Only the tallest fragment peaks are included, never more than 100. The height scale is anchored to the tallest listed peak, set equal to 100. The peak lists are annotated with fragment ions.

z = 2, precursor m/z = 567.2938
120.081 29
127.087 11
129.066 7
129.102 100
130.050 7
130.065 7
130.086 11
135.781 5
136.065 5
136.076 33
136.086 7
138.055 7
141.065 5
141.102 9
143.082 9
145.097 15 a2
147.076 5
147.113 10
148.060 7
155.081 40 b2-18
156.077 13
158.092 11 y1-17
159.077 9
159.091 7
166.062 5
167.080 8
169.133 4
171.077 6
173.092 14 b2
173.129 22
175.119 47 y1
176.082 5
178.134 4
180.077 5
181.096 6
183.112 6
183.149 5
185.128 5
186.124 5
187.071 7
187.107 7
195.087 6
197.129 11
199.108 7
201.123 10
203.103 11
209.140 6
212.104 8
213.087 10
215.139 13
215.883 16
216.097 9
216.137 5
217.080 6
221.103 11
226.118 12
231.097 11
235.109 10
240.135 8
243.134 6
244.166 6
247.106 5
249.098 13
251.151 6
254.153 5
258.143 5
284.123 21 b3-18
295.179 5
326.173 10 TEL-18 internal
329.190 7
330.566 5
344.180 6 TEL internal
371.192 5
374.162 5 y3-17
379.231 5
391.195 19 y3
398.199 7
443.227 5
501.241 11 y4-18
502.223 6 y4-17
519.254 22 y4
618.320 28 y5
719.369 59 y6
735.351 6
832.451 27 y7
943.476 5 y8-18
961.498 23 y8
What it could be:
- ATELTVQSER 99%
Chemical formula: C46H80N14O19 | Error: +0.6 ppm | Intensity explained: 36% | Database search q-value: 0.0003 | Order taken from the database: A1-T2, S8-E9

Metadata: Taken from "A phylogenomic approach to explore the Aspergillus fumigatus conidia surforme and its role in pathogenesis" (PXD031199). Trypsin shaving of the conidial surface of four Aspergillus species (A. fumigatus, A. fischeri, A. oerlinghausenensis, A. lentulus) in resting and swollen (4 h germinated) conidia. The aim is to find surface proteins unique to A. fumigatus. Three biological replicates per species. Experimental condition: material: conidial surface peptides (trypsin shaving); medium: potato dextrose agar. Proteolysis: trypsin. Measured on Q Exactive HF.